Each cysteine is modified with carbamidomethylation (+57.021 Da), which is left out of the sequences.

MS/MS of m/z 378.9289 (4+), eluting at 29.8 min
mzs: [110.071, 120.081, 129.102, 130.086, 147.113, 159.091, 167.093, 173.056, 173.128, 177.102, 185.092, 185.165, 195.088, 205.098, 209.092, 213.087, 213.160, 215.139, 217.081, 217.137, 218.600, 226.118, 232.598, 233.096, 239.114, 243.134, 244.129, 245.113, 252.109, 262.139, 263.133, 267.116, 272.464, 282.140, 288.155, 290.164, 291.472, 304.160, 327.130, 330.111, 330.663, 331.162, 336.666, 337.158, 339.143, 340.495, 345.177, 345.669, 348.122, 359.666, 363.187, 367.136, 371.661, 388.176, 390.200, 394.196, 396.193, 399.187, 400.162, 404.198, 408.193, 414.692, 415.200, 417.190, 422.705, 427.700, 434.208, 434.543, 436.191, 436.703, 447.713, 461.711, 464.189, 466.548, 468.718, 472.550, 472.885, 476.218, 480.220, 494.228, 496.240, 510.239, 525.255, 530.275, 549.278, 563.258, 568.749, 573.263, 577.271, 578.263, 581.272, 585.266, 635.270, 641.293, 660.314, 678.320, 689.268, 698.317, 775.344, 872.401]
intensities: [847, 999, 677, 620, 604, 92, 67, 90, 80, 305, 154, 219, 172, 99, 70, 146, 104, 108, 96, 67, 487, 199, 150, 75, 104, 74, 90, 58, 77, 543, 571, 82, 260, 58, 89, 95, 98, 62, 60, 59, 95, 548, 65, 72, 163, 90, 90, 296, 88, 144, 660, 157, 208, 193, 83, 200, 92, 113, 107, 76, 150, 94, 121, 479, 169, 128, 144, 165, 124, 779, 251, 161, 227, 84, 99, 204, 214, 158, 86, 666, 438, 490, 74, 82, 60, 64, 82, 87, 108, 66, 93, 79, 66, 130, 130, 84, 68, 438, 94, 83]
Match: PDGGHLTHGFMTDK, secure
Elemental formula: C65H97N19O21S | Theoretical neutral mass: 1511.6827 Da | Backbone bonds with an ion: 13 of 13 | Neutral mass: 1511.686 Da | Residues whose order the peaks leave open: none
Fragment annotation:
ion	m/z
imm. F	120.081
imm. H	110.071
b9++	436.703
y1-H2O	129.102
y4	494.228
y3	363.187
y1-NH3	130.086
y1	147.113
y2	262.139
b10++	510.239
y6	698.317
int. GF-CO	177.102
b8+++	272.464
b5	464.189
y13+++ isotope	472.885
y13+++	472.550
int. GH	195.088
y12+++ isotope	434.543
y4-H2O	476.218
int. DGGH	367.136
a2	185.092
b8++	408.193
b5++	232.598
b2	213.087
y12+++	434.208
b7-H2O	660.314
y5	641.293
b9-H2O++	427.700
a5	436.191
y11+++	415.200
b8-H2O++	399.187
b6	577.271
int. LT	215.139
int. TH	239.114
int. GF	205.098
y8++	468.718
b9+++	291.472
int. TD	217.081
y10+++	396.193
int. DG	173.056
y2-H2O	244.129
y3-H2O	345.177
b10+++	340.495
int. MTD	348.122
b7	678.320
b9	872.401
int. GGH	252.109
int. MT	233.096
y9++	525.255
int. GH-CO	167.093
b4	327.130
a6	549.278
int. MTD-H2O	330.111
y2-NH3	245.113

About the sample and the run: Taxon: Homo sapiens. Fragmentation mode: HCD.